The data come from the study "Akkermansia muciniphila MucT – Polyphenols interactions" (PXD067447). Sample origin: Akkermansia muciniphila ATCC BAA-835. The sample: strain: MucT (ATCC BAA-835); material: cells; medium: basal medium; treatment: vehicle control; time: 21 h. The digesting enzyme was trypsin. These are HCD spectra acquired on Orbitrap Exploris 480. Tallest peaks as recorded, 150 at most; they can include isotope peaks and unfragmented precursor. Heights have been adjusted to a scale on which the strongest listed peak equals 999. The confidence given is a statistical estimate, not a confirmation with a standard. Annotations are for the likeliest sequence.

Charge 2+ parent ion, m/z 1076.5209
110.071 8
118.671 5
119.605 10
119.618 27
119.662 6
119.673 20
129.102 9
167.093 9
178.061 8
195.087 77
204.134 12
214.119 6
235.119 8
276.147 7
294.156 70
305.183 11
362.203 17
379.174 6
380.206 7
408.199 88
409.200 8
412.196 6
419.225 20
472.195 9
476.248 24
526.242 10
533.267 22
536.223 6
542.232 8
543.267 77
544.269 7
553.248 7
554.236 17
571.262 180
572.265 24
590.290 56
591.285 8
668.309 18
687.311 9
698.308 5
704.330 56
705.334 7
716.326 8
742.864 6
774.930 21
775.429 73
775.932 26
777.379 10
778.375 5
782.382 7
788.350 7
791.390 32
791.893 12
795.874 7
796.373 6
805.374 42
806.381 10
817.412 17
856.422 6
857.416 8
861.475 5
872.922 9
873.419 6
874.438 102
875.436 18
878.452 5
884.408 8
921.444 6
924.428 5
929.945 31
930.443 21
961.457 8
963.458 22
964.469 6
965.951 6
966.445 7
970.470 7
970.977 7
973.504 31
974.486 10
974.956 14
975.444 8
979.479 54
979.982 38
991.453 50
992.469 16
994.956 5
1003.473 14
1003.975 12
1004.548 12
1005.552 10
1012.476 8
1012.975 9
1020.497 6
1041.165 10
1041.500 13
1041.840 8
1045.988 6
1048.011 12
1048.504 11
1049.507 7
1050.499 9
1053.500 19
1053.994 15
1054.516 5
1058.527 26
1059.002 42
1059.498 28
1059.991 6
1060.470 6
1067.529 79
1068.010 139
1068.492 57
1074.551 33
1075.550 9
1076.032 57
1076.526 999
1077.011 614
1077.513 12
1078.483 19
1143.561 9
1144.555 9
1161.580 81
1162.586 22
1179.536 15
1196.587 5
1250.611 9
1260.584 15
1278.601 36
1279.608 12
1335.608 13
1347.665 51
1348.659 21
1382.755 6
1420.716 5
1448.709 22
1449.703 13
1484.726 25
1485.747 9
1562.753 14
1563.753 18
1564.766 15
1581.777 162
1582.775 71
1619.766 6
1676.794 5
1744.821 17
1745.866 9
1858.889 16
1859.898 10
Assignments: 1076.526 [prec(2+)] | 571.262 [b5] | 1581.777 [y17] | 1068.010 [prec-NH3(2+)] | 874.438 [y11] | 408.199 [b4] | 1161.580 [y14] | 195.087 [b2] | 543.267 [a5] | 1582.775 [y17 13C] | 294.156 [b3] | 590.290 [y8] | 704.330 [y9] | 979.479 [y20(2+)] | 1347.665 [y15] | 991.453 [b8] | 805.374 [b7] | 979.982 [y20(2+) 13C] | 1278.601 [b11] | 1074.551 [y13] | 791.390 [y17(2+)] | 973.504 [y12] | 929.945 [y19(2+)] | 1484.726 [y16] | 476.248 [y6] | 572.265 [b5 13C] | 1162.586 [y14 13C] | 533.267 [y7] | 1448.709 [b13] | 963.458 [a8] | 1348.659 [y15 13C] | 930.443 [y19(2+) 13C] | 419.225 [y5] | 1078.483 [b9] | 875.436 [y11 13C] | 668.309 [b6] | 1563.753 [y17-H2O] | 362.203 [y4] | 554.236 [b5-NH3] | 817.412 [y10] | 1744.821 [y18] | 1858.889 [y19] | 1179.536 [b10] | 1564.766 [y17-H2O 13C] | 1260.584 [b11-H2O] | 1003.473 [b21(2+)] | 974.956 [b20(2+)] | 1562.753 [b14] | 1335.608 [b12] | 1449.703 [b13 13C] | 1003.975 [b21(2+) 13C] | 204.134 [y2] | 1048.011 [y21(2+)] | 1279.608 [b11 13C] | 791.893 [y17(2+) 13C] | 1048.504 [y21(2+) 13C] | 305.183 [y3] | 777.379 [a7] | 1859.898 [y19 13C] | 806.381 [b7 13C] | 1075.550 [y13 13C] | 129.102 [y1-H2O] | 1250.611 [a11] | 167.093 [a2] | 687.311 [y9-NH3] | 872.922 [y18(2+)] | 235.119 [PH internal] | 409.200 [b4 13C] | 857.416 [y11-NH3] | 110.071 [immonium H] | 380.206 [a4] | 970.977 [y20-H2O(2+) 13C] | 553.248 [b5-H2O] | 966.445 [b20-H2O(2+) 13C] | 970.470 [y20-H2O(2+)] | 788.350 [b7-NH3] | 705.334 [y9 13C] | 276.147 [b3-H2O] | 782.382 [y17-H2O(2+)] | 544.269 [a5 13C] | 742.864 [y16(2+)] | 965.951 [b20-H2O(2+)] | 1060.470 [b9-H2O] | 856.422 [y11-H2O] | 873.419 [y18(2+) 13C] | 214.119 [VN internal] | 1619.766 [b15] | 964.469 [a8 13C] | 778.375 [a7 13C] | 924.428 [b19(2+)] | 1420.716 [a13] | 1676.794 [b16]
Best hit: GHVNYPHWSTVGLNGGGGGTGK
ID confidence: confident
Also possible: none close
PTMs: none | Molecular formula: C94H138N30O29 | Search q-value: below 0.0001 | Residues the ladder does not order: none